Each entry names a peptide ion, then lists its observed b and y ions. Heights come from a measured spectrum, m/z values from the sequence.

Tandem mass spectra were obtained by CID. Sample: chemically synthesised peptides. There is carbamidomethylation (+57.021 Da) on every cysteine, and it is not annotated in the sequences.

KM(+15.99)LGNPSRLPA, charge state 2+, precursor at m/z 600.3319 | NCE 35
187.108 → 15 "y2+", 276.138 → 7 "b2+"
300.192 → 9 "y3+", 389.222 → 4 "b3+"
446.243 → 4 "b4+", 450.740 → 14 "b8++"
456.293 → 7 "y4+", 462.767 → 2 "y9++"
507.282 → 46 "b9++", 536.284 → 11 "y10++"
543.325 → 25 "y5+", 555.808 → 23 "b10++"
560.286 → 29 "b5+", 640.378 → 100 "y6+"
657.339 → 2 "b6+", 744.371 → 3 "b7+"
754.421 → 18 "y7+", 811.442 → 43 "y8+"
900.472 → 10 "b8+", 924.526 → 62 "y9+"
1013.556 → 29 "b9+", 1071.562 → 48 "y10+"

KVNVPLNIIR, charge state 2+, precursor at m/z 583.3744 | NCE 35
175.119 → 2 "y1+", 228.171 → 2 "b2+"
326.213 → 3 "b6++", 342.214 → 1 "b3+"
412.771 → 11 "y7++", 441.282 → 14 "b4+"
515.330 → 2 "y4+", 628.414 → 2 "y5+"
725.467 → 100 "y6+", 824.535 → 10 "y7+"
878.546 → 2 "b8+", 938.578 → 42 "y8+"
991.630 → 5 "b9+", 1037.647 → 21 "y9+"

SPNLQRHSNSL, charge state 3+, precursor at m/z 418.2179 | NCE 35
132.102 → 5 "y1+", 185.092 → 5 "b2+"
219.134 → 4 "y2+", 357.188 → 2 "y6++"
412.219 → 100 "b4+", 460.738 → 4 "b8++"
477.759 → 6 "y8++", 517.760 → 18 "b9++"
534.781 → 41 "y9++", 561.276 → 63 "b10++"
583.307 → 19 "y10++"

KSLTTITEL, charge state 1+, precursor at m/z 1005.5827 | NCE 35
329.218 → 1 "b3+", 430.266 → 7 "b4+"
531.314 → 11 "b5+", 644.398 → 72 "b6+"
677.372 → 3 "y6+", 745.445 → 35 "b7+"
790.456 → 1 "y7+", 874.488 → 100 "b8+"
877.488 → 2 "y8+"

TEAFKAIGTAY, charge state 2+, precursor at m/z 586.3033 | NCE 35
182.081 → 15 "y1+", 231.098 → 29 "b2+"
253.118 → 20 "y2+", 302.135 → 14 "b3+"
354.166 → 4 "y3+", 362.205 → 1 "y7++"
409.724 → 2 "b8++", 411.187 → 27 "y4+"
449.203 → 22 "b4+", 460.248 → 5 "b9++"
471.258 → 7 "y9++", 495.766 → 53 "b10++"
524.271 → 8 "y5+", 535.779 → 3 "y10++"
577.298 → 100 "b5+", 595.309 → 4 "y6+"
648.335 → 10 "b6+", 723.404 → 21 "y7+"
761.419 → 59 "b7+", 818.441 → 7 "b8+"
870.472 → 21 "y8+", 919.488 → 22 "b9+"
941.509 → 68 "y9+", 990.525 → 29 "b10+"

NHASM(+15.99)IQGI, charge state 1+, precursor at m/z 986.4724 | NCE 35
317.182 → 2 "y3+", 323.146 → 10 "b3+"
410.178 → 8 "b4+", 430.266 → 4 "y4+"
557.214 → 25 "b5+", 577.301 → 3 "y5+"
664.333 → 10 "y6+", 670.298 → 92 "b6+"
735.371 → 13 "y7+", 798.356 → 100 "b7+"
855.378 → 39 "b8+", 872.429 → 18 "y8+"

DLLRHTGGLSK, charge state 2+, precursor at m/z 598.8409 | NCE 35
229.118 → 4 "b2+", 234.145 → 16 "y2+"
342.202 → 3 "b3+", 347.229 → 4 "y3+"
350.193 → 3 "y7++", 368.709 → 4 "b6++"
397.219 → 4 "b7++", 404.250 → 9 "y4+"
425.730 → 30 "b8++", 428.243 → 4 "y8++"
461.272 → 19 "y5+", 482.272 → 33 "b9++"
484.785 → 19 "y9++", 498.303 → 24 "b4+"
525.788 → 34 "b10++", 541.327 → 100 "y10++"
562.320 → 22 "y6+", 635.362 → 15 "b5+"
699.378 → 19 "y7+", 736.410 → 15 "b6+"
793.432 → 10 "b7+", 850.453 → 15 "b8+"
855.480 → 9 "y8+", 963.537 → 52 "b9+"
968.564 → 6 "y9+", 1050.569 → 18 "b10+"

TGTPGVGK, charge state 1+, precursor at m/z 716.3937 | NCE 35
303.203 → 4 "y3+", 357.177 → 3 "b4+"
360.224 → 4 "y4+", 457.277 → 100 "y5+"
513.267 → 10 "b6+", 558.325 → 8 "y6+"
570.288 → 5 "b7+"

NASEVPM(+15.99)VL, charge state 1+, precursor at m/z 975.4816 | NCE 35
475.258 → 100 "y4+", 501.230 → 3 "b5+"
574.327 → 7 "y5+", 745.319 → 4 "b7+"
790.401 → 3 "y7+", 844.387 → 30 "b8+"

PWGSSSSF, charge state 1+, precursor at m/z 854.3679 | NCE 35
253.118 → 4 "y2+", 284.139 → 32 "b2+"
340.150 → 8 "y3+", 341.161 → 41 "b3+"
427.182 → 6 "y4+", 428.193 → 54 "b4+"
514.214 → 10 "y5+", 515.225 → 38 "b5+"
571.236 → 73 "y6+", 602.257 → 30 "b6+"
689.289 → 100 "b7+", 757.315 → 57 "y7+"

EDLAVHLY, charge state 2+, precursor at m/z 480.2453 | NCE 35
182.081 → 14 "y1+", 245.077 → 5 "b2+"
295.165 → 8 "y2+", 358.161 → 12 "b3+"
389.708 → 4 "b7++", 415.724 → 1 "y7++"
429.198 → 3 "b4+", 432.224 → 100 "y3+"
528.266 → 5 "b5+", 531.293 → 79 "y4+"
602.330 → 56 "y5+", 665.325 → 2 "b6+"
715.414 → 9 "y6+", 778.409 → 4 "b7+"